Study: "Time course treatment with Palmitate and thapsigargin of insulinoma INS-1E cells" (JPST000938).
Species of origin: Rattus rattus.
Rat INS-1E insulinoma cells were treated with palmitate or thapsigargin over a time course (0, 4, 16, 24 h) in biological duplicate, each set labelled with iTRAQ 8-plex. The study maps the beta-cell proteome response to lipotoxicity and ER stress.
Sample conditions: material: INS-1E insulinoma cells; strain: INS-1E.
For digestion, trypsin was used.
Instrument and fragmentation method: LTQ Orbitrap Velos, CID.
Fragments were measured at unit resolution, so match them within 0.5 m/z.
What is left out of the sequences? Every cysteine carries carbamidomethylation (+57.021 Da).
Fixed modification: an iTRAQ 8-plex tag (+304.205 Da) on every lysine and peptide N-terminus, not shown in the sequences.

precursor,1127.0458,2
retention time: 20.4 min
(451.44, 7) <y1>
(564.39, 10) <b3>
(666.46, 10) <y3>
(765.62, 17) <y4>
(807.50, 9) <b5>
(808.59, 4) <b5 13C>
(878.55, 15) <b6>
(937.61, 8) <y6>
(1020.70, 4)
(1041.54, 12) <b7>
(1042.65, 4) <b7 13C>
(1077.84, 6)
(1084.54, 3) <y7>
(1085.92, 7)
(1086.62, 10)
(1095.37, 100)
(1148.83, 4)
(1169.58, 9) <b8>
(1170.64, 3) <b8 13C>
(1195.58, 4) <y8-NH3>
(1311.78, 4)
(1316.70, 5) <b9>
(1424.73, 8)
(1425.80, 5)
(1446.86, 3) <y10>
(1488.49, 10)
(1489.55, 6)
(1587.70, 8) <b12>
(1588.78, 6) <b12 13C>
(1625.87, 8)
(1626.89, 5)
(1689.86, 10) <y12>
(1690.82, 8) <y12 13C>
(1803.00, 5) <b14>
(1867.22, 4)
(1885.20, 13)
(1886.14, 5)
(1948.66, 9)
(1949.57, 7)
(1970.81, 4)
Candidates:
1. SGDNEAYQM[Oxidation]GDVSQK (confidence 0.99)
Elemental formula: C79[13C]14H149N25[15N]2O35S
Cleavages seen: 9 of 14
Protein: Single-stranded DNA-binding protein, mitochondrial (Ssbp1, P28042)
Protein positions: 67-81
Precursor neutral mass: 2252.077 Da